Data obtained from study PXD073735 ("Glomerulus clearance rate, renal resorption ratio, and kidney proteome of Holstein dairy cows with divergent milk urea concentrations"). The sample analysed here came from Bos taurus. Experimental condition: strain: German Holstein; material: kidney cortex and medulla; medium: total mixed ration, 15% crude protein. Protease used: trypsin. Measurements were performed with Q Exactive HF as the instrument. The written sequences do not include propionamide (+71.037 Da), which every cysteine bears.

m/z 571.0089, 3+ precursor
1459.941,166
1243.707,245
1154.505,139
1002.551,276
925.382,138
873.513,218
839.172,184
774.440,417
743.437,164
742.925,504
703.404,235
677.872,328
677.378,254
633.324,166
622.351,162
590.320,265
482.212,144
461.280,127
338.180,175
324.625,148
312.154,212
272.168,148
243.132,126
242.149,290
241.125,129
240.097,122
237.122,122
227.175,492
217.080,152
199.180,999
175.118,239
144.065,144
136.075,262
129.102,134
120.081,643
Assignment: LLLQQLEVALETGKR
Certainty: secure
Modified residues: none | Chemical formula: C76H135N21O23 | Bond coverage: 9 of 14 | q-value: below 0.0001 | Species: Bos taurus | Neutral mass: 1710.005 Da
Peak identities:
* 175.118 = y(1)
* 199.180 = a(2)
* 227.175 = b(2)
* 242.149 = internal LQ
* 243.132 = internal LE
* 461.280 = y(4)
* 590.320 = y(5)
* 622.351 = y(11)++
* 677.378 = y(12)-H2O++
* 677.872 = y(12)-NH3++
* 703.404 = y(6)
* 742.925 = y(13)++
* 774.440 = y(7)
* 873.513 = y(8)
* 1002.551 = y(9)
* 1243.707 = y(11)